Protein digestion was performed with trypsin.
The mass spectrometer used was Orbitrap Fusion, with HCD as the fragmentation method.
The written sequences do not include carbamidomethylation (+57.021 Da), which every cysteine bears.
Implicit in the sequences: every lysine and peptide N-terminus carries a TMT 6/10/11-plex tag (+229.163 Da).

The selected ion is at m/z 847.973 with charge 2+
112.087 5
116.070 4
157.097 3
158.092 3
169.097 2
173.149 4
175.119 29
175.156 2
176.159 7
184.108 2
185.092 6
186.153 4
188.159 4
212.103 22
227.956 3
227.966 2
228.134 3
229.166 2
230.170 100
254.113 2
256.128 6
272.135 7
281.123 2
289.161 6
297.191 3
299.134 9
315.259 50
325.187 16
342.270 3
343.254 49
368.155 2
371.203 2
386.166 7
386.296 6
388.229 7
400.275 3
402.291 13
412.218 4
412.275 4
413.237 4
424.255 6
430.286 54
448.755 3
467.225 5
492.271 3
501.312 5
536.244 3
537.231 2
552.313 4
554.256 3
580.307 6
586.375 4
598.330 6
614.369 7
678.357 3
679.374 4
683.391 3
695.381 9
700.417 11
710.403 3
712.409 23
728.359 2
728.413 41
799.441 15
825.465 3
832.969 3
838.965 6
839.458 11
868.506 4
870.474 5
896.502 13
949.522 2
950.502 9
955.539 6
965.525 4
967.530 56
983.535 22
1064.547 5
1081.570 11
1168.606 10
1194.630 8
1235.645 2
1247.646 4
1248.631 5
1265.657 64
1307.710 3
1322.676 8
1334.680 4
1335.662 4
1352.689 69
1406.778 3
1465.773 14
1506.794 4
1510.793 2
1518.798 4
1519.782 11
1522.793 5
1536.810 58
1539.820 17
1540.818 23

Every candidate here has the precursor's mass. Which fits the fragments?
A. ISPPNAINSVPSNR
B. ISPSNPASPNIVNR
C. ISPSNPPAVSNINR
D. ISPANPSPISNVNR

Select B (ISPSNPASPNIVNR). Number of matched b and y ions: 8 for A, 22 for B, 14 for C and 15 for D.

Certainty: very high, 99%
Explained peaks: 230.170: cleaved tag; 1352.689: y13; 1265.657: y12; 967.530: y9; 430.286: b2; 315.259: a1; 343.254: b1; 728.413: b5; 175.119: y1; 712.409: y6; 212.103: int(NP); 983.535: b8; 325.187: int(PNI); 799.441: y7; 896.502: b7; 402.291: a2; 1081.570: y10; 700.417: a5; 839.458: precursor-NH3^2; 1168.606: y11; 695.381: y6-NH3; 950.502: y9-NH3; 299.134: int(PSN); 1194.630: b10; 614.369: b4; 388.229: y3; 272.135: y2-NH3; 386.166: int(SPSN); 598.330: y5-NH3; 580.307: int(PASPNI); 955.539: a8; 424.255: int(PNIV); 838.965: precursor-H2O^2; 256.128: int(PAS); 289.161: y2; 185.092: int(SP); 1248.631: y12-NH3; 467.225: int(PSNPA); 870.474: y8; 1064.547: y10-NH3; 501.312: y4; 112.087: imm R-NH3; 1247.646: y12-H2O; 412.218: int(SPNI); 1335.662: y13-NH3; 868.506: a7; 412.275: b2-H2O; 965.525: b8-H2O; 1334.680: y13-H2O; 586.375: a4; 554.256: int(PSNPAS); 825.465: b6; 1406.778: b12; 710.403: b5-H2O; 1307.710: b11; 157.097: int(SP-CO); 158.092: y1-NH3; 228.134: int(NI); 371.203: y3-NH3; 169.097: int(PA); 184.108: int(NP-CO); 949.522: y9-H2O; 281.123: int(PSN-H2O)